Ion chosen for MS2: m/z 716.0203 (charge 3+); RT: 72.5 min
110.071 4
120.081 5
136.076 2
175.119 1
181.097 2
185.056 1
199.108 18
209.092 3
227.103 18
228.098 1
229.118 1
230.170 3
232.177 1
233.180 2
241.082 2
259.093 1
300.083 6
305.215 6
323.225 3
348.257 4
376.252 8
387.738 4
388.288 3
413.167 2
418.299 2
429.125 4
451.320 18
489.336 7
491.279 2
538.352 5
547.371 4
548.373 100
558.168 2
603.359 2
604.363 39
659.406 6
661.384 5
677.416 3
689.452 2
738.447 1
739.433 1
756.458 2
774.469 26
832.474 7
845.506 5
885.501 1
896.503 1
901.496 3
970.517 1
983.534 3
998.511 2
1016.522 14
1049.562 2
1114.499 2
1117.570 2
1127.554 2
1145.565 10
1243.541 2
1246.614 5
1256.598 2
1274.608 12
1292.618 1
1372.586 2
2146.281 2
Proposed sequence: (+304.21)-ALDIDS(+79.97)DEEPEPK(+304.21) (confidence 99%)
Mods: a TMTpro tag on the N-terminus, phosphorylation on S6 and a TMTpro tag on K13
Molecular formula: C77[13C]14H147N16[15N]4O36P
Monoisotopic mass: 2145.0376 Da
Precursor mass error: +0.7 ppm
Backbone bonds with an ion: 10 of 12
Residues whose order the peaks leave open: I4-D5, S6-D7
Interpreted peaks:
mz,ion
199.11,internal EP-28
209.09,internal EP-18
227.10,internal EP
229.12,internal LD
241.08,internal EE-18
259.09,internal EE
305.22,cleaved tag
348.26,a1
376.25,b1
387.74,y4^2+
451.32,y1
489.34,b2
548.37,y2
604.36,b3
659.41,y3-18
677.42,y3
756.46,y4-18
774.47,y4
832.47,b5
885.50,y5-18
901.50,b6-98
1016.52,b7-98
1114.50,b7
1145.57,b8-98
1243.54,b8
1274.61,b9-98
1372.59,b9

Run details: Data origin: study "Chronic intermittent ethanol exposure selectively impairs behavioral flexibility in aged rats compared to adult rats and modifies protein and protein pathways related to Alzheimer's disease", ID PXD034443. Biological source: Rattus norvegicus. The sample: material: hippocampus; time: aged (70 weeks old at start); tmt mix: ethanol gavage and water gavage rats; fraction: 6. The protease used was trypsin. Note that the instrument was Q Exactive HF.